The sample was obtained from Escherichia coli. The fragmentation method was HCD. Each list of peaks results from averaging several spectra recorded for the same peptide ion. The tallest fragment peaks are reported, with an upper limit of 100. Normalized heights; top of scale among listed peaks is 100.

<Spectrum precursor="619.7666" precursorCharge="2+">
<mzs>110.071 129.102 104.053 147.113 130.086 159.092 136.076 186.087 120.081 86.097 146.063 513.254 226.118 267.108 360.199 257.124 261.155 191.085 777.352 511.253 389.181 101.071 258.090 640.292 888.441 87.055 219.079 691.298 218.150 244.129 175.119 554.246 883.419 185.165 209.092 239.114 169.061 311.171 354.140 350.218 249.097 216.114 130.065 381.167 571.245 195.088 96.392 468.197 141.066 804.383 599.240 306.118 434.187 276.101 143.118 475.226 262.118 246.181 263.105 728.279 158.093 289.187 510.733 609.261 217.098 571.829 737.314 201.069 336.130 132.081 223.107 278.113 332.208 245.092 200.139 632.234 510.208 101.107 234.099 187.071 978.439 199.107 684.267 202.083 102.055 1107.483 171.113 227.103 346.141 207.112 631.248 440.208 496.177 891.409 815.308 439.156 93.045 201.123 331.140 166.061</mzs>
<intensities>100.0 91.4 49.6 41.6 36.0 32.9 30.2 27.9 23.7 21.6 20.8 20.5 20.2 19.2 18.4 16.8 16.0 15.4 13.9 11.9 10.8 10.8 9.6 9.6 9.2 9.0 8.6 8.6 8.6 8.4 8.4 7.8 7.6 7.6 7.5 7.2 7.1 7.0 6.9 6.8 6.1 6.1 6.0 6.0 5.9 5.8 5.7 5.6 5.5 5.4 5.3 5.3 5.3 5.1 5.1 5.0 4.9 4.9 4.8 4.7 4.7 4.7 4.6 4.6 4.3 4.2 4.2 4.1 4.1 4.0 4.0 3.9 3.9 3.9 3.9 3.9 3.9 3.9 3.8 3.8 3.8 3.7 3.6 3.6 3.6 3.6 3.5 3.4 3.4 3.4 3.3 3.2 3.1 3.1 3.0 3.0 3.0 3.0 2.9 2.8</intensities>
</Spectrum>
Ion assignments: 87.06 imm N; 101.11 imm K; 102.06 imm E; 104.05 imm M; 110.07 imm H; 129.10 y1-18; 130.09 y1-17; 136.08 imm Y; 147.11 y1; 159.09 imm W; 191.09 a2; 201.07 b2-18; 219.08 b2; 239.11 int HE-28; 244.13 y2-17; 249.10 int HE-18; 258.09 b3-18; 261.16 y2; 267.11 int HE; 276.10 b3; 278.11 int YN; 331.14 int SGW; 336.13 int HES-18; 354.14 int HES; 381.17 int GWH; 389.18 y6(2+); 468.20 int SGWH; 510.21 int GWHE; 510.73 y8(2+); 511.25 y4; 554.25 y9(2+); 571.25 a5; 599.24 b5; 640.29 y5; 728.28 b6; 777.35 y6; 815.31 b7; 1107.48 y9
Plausible peptides:
#1 MSGWHESYNK (0.99)
Chemical formula: C54H75N15O17S
Calculated mass: 1237.5186 Da
Explained intensity: 58%
Backbone bonds with an ion: 9 of 9